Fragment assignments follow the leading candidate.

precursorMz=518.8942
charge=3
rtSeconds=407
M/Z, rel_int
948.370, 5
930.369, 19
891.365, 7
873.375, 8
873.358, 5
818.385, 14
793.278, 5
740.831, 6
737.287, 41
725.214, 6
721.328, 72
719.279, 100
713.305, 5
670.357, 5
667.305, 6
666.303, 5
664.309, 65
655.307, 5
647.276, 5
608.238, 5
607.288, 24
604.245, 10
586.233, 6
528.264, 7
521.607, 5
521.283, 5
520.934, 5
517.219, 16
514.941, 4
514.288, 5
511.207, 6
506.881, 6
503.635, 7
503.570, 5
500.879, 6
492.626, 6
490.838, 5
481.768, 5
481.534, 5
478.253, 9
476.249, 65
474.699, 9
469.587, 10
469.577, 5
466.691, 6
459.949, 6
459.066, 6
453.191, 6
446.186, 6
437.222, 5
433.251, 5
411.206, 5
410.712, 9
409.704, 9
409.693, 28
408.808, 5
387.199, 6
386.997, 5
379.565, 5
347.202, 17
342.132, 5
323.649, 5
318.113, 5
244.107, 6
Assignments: 347.202 -> y3 +TRA, 476.249 -> y4 +E, 607.288 -> y5 +M, 664.309 -> y6 +G, 721.328 -> y7 +G, 818.385 -> y8 +P, 409.693 -> y8 2+, 713.305 -> y14 2+, 737.287 -> b7, 891.365 -> b9 +PG, 446.186 -> b9 2+, 948.370 -> b10 +G, 474.699 -> b10 2+, 647.276 -> y6-NH3, 323.649 -> y6-H2O 2+, 517.219 -> b5-H2O, 604.245 -> b6-H2O, 719.279 -> b7-H2O, 873.358 -> b9-H2O, 930.369 -> b10-H2O, 318.113 -> int. GME, 387.199 -> int. ETR
Sequences that fit: {"EPNHGSDPGGMETRA": "very strong"}
Calculated mass: 1553.6529 Da
Share of listed intensity explained: 68%
Bond coverage: 7 of 14
Protein: Glutaryl-CoA dehydrogenase, mitochondrial (Gcdh, Q60759)
Protein positions: 181-195

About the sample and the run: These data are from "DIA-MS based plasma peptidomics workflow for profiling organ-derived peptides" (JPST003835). The analysed material came from Mus musculus. Sample details: material: liver; extract: endogenous peptide extract. The peptides went into the measurement without being digested by a protease. Instrument for these spectra: timsTOF HT.